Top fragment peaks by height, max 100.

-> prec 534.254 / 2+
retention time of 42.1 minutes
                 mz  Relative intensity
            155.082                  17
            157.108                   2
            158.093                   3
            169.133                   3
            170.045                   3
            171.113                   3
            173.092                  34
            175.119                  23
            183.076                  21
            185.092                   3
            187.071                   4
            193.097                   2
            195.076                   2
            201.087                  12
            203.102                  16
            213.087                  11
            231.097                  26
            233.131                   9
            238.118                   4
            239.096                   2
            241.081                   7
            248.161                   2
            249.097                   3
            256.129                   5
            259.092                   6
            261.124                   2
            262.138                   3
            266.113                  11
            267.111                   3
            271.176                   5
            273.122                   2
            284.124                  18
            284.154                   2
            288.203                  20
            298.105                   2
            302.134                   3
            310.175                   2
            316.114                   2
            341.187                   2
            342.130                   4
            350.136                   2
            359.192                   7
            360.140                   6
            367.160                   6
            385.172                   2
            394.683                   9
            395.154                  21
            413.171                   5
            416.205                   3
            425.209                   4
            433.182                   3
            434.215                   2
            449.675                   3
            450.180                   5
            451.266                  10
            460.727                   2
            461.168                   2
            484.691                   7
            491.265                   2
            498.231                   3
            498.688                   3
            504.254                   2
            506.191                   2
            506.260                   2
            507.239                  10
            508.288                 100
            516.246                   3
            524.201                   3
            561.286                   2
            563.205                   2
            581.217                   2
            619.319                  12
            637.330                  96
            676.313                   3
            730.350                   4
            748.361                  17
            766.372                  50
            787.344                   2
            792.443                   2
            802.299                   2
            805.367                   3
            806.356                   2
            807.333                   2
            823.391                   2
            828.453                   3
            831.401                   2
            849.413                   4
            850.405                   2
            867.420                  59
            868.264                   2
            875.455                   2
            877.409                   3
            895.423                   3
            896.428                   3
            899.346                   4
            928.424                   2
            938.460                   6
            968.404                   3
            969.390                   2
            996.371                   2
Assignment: EATEEGYLR - almost certain
Explained intensity: 71%
Bonds covered: 8 of 8
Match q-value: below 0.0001
Taxon: Aquifex aeolicus
Measured neutral mass: 1066.493 Da
Order not shown by the fragments: none
Marked peaks:
y1 +R: 175.119
y2 +L: 288.203
y3 +Y: 451.266
y4 +G: 508.288
y5 +E: 637.330
y6 +E: 766.372
y7 +T: 867.420
y7++: 434.215
y8 +A: 938.460
b2 +EA: 201.087
b3 +T: 302.134
y1-H2O: 157.108
y1-NH3: 158.093
y2-NH3: 271.176
y4-NH3: 491.265
y5-H2O: 619.319
y6-H2O: 748.361
y7-H2O: 849.413
y7-H2O++: 425.209
y8-H2O++: 460.727
b2-H2O: 183.076
b3-H2O: 284.124
b4-H2O: 413.171
a2: 173.092
int(EG): 187.071
int(TE-CO): 203.102
int(TE-H2O): 213.087
int(TE): 231.097
int(EE-H2O): 241.081
int(EE): 259.092
int(EEG-H2O): 298.105
int(EEG): 316.114
int(TEE-H2O): 342.130
int(EGY): 350.136
int(TEE): 360.140

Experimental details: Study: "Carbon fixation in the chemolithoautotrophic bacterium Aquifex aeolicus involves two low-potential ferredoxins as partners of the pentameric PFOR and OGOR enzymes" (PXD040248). The origin of the sample is Aquifex aeolicus. Sample conditions: strain: VF5; material: cells; medium: SME mineral medium with thiosulfate under H2/CO2; time: late exponential phase; extract: total protein extract (5% SDS), S-Trap digestion. The proteins underwent trypsin digestion. Instrument: Q Exactive, HCD.